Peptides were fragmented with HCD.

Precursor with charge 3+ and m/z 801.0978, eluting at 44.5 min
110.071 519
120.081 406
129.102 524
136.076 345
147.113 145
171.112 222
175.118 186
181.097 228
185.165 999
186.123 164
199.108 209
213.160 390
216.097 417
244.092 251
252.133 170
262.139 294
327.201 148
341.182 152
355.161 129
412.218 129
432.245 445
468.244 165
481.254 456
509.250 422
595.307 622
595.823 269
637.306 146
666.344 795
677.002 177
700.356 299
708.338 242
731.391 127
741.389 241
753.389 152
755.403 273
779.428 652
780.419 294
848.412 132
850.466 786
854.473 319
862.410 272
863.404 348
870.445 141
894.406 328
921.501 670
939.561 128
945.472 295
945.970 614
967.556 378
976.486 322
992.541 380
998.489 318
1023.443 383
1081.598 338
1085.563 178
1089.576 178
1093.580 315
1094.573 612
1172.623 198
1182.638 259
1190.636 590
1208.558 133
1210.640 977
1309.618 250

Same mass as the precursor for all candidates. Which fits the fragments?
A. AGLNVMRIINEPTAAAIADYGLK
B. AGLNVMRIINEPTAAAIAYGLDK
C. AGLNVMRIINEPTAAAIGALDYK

B, namely AGLNVMRIINEPTAAAIAYGLDK. b and y ion matches: 10 for A, 12 for B and 9 for C.

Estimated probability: 99%
Annotation:
m/z 666.344: y(6)
m/z 850.466: y(8)
m/z 921.501: y(9)
m/z 779.428: y(7)
m/z 595.307: y(5)
m/z 1190.636: y(12)
m/z 129.102: y(1)-18
m/z 432.245: y(4)
m/z 992.541: y(10)
m/z 136.076: Imm-Y
m/z 1093.580: y(11)
m/z 262.139: y(2)
m/z 595.823: y(12)(2+)
m/z 1172.623: y(12)-18
m/z 341.182: int. PTAA
m/z 327.201: int. LNV
m/z 147.113: y(1)
m/z 412.218: int. PTAAA